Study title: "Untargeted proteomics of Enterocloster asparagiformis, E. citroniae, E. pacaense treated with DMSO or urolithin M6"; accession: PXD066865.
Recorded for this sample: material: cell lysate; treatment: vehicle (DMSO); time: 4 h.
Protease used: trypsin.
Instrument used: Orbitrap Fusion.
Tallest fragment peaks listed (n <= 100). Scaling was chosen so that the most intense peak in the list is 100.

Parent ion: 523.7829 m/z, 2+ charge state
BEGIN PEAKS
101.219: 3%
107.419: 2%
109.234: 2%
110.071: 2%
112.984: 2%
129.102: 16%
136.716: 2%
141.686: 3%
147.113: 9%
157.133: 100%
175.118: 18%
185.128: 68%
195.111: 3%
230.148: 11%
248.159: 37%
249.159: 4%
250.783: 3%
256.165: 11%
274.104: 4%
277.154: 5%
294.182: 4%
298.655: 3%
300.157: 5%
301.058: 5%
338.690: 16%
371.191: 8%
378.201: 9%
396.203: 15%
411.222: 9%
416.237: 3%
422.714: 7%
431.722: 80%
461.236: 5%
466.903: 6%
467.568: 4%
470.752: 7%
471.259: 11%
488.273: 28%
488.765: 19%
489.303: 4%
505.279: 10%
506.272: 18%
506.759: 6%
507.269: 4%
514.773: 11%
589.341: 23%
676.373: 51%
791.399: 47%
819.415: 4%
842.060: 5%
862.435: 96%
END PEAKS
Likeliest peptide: ALADSTGQKR (99%)
Chemical formula: C42H75N15O16
Calculated mass: 1045.5516 Da
Intensity explained: 68%
Bonds covered: 5 of 9
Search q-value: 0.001
Residues whose order the peaks leave open: A1-L2, T6-K9
Fragment annotation: 157.13 -> a2; 175.12 -> y1; 185.13 -> b2; 256.17 -> b3; 274.10 -> internal-ADS; 300.16 -> internal-LAD; 338.69 -> y6²⁺; 371.19 -> b4; 396.20 -> y7²⁺; 422.71 -> y8-H2O²⁺; 431.72 -> y8²⁺; 514.77 -> precursor-H2O²⁺; 589.34 -> y5; 676.37 -> y6; 791.40 -> y7; 862.44 -> y8